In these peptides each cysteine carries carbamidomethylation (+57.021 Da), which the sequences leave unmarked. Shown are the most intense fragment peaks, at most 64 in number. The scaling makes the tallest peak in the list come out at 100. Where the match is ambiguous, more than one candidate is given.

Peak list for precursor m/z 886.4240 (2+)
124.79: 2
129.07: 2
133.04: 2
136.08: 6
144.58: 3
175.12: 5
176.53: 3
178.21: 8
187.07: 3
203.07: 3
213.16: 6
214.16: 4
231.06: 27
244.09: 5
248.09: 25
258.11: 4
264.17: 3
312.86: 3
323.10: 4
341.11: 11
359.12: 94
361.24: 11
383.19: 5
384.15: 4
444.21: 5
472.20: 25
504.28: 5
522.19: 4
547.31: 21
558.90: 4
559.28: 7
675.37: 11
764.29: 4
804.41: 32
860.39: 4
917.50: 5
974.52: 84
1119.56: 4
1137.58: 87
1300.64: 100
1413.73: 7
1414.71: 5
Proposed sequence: DDQIYYGIEQGETLK (0.99)
Chemical formula: C78H118N18O29; Calculated monoisotopic mass: 1770.8312 Da; Error: +1.3 ppm; Cleavages seen: 10 of 14; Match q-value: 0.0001; From protein: Probable isoaspartyl peptidase/L-asparaginase GA20639 isoform X1 (LOC113491893, A0A7E5V9E1); Precursor neutral mass: 1770.833 Da
Matched peaks:
136.08 → imm(Y)
187.07 → int(GE)
203.07 → a2
231.06 → b2
244.09 → int(DQ)
258.11 → int(EQ)
341.11 → b3-H2O
359.12 → b3
361.24 → y3
384.15 → int(YYG)
444.21 → a4
472.20 → b4
547.31 → y5
675.37 → y6
804.41 → y7
917.50 → y8
974.52 → y9
1119.56 → y10-H2O
1137.58 → y10
1300.64 → y11
1413.73 → y12

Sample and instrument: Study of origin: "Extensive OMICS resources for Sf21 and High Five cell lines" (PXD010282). Organisms in this study: Spodoptera frugiperda and Trichoplusia ni. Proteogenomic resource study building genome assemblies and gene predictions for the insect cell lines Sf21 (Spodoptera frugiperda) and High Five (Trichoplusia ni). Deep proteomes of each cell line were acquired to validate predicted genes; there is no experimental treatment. Sample details: strain: High Five; material: cells; extract: tryptic peptides, high pH reversed-phase prefractionated; method: MaxQuant Andromeda peak list, HCD FTMS. Digested with trypsin. Fragment m/z values are singly charged equivalents where a charge could be assigned, and as recorded otherwise.